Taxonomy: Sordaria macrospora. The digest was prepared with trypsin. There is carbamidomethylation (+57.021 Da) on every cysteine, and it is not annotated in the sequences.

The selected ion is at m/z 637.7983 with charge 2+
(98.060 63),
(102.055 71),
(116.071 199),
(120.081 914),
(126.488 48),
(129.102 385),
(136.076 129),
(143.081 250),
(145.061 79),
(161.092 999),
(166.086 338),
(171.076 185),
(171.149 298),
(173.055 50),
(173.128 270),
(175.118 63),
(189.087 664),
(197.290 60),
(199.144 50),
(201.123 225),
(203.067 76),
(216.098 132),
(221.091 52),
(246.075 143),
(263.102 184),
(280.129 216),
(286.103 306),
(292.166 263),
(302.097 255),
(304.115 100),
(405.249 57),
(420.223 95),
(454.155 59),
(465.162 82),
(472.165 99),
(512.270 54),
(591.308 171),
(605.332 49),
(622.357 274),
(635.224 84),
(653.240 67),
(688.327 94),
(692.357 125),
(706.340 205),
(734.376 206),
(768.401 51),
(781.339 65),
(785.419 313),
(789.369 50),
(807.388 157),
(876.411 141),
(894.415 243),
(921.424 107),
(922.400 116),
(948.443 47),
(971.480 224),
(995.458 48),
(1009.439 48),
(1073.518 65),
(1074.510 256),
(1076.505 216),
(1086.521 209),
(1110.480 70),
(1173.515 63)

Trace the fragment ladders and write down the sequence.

Precursor: m/z 637.7983; charge: 2+; neutral mass: 1273.582 Da.

The y-ion series, read from the C-terminus, with a start of 19.018 (water plus a proton):
y1 166.086: +147.068 = F
y2 280.129: +114.043 = N
y(n) 622.357: +342.228 = a gap of unknown composition
y(n) 785.419: +163.062 = Y
y(n) 971.480: +186.061 = a gap (could be W, or A + D, or E + G, in either order)
y(n) 1086.521: +115.041 = D
From the final y ion to the full peptide (MH+): 188.07 = a gap (could be G + M, or S + T, in either order)

Take a proton (1.007) as the start and read the b series from the N-terminus:
b2 189.087: +188.080 = a gap (could be G + M, or S + T, in either order)
b3 304.115: +115.028 = D
b(n) 653.240: +349.125 = a gap (could be W + Y, in either order)
b(n) 781.339: +128.099 = K
b(n) 894.415: +113.076 = L/I
b(n) 995.458: +101.043 = T
Subtracting water and the last b ion from MH+: 261.12 = a gap (could be F + N, in either order)

From these steps alone: {188.080}D{186.061}YKLTNF. Leu and Ile weigh the same, so both are written L.

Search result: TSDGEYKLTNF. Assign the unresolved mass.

The gap of 188.080 is TS, calculated 188.080.
The gap of 186.061 is GE, calculated 186.064.
The peptide's calculated mass is 1273.583 Da.

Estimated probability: 0.99
Fragment assignments:
102.055	Imm-E
120.081	Imm-F
136.076	Imm-Y
145.061	int(DG-CO)
161.092	a2
166.086	y1
171.076	b2-H2O
173.055	int(DG)
189.087	b2
203.067	int(SD)
216.098	int(TN)
263.102	y2-NH3
280.129	y2
286.103	b3-H2O
292.166	int(YK)
302.097	int(DGE)
304.115	b3
405.249	int(YKL)
465.162	int(DGEY)
472.165	b5-H2O
605.332	y5-NH3
622.357	y5
635.224	b6-H2O
653.240	b6
768.401	y6-NH3
781.339	b7
785.419	y6
876.411	b8-H2O
894.415	b8
971.480	y8
995.458	b9
1086.521	y9